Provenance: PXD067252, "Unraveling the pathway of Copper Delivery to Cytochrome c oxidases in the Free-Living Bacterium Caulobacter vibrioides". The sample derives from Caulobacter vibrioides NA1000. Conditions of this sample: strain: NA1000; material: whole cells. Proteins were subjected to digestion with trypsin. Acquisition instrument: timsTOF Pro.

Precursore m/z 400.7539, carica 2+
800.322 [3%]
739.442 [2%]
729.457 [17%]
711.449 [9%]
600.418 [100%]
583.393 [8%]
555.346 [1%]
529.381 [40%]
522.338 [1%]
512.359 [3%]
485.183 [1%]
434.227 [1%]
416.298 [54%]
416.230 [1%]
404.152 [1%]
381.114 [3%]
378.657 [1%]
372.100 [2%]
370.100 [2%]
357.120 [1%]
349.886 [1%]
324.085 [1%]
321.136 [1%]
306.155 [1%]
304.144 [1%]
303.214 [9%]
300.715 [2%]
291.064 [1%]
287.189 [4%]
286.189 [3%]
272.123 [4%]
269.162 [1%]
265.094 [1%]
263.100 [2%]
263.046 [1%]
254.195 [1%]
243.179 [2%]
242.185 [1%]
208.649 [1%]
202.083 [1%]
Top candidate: AEAILKR
Reliability: 0.99
Precursor mass error: +2.1 ppm
Intensity explained: 86%
Backbone bonds with an ion: 5 of 6
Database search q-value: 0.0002
Protein: Pyridoxine 5'-phosphate synthase (pdxJ, B8H623)
Residues: 173-179
Residues whose order the peaks leave open: K6-R7
Annotated peaks: 242.19 is int(LK), 272.12 is b3, 286.19 is y2-NH3, 300.72 is y5++, 303.21 is y2, 416.30 is y3, 512.36 is y4-NH3, 529.38 is y4, 583.39 is y5-NH3, 600.42 is y5, 711.45 is y6-H2O, 729.46 is y6